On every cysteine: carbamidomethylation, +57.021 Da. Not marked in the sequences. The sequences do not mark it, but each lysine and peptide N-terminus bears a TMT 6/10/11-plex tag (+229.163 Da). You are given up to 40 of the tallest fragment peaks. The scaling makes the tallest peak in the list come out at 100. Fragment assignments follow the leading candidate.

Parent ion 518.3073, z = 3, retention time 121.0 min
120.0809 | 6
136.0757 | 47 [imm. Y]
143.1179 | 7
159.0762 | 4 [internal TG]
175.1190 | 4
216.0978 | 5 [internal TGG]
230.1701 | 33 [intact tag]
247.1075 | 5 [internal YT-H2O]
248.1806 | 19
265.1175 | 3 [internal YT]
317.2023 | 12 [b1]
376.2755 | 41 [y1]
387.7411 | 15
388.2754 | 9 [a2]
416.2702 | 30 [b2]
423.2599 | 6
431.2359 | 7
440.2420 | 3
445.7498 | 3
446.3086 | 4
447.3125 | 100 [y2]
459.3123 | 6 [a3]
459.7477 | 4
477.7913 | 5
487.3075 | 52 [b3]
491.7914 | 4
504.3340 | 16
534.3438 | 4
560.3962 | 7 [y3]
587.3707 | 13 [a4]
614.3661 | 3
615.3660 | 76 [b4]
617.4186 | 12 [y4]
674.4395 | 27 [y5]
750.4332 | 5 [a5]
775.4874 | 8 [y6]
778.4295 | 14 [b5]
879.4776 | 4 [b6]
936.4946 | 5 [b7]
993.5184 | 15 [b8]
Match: SVAQYTGGIAK, firm, 99%
Modifications: only the fixed ones
Chemical formula: C64[13C]8H119N15[15N]2O20
Theoretical neutral mass: 1551.9026 Da
Matched intensity: 83%
Bonds covered: 10 of 10
Protein: Mitochondrial-processing peptidase subunit alpha (PMPCA, Q10713)
Taxon: Homo sapiens
Neutral mass: 1551.900 Da
Residues the ladder does not order: none

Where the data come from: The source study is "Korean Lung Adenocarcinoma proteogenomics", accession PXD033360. Sample: Homo sapiens. Sample conditions: material: lung tissue; clinical group: never-smoker lung adenocarcinoma without EGFR or ALK alteration; extract: tryptic peptides, high-pH reversed-phase fraction, global proteome; fraction: 10. Proteins were digested with trypsin. Acquisition: HCD on Q Exactive.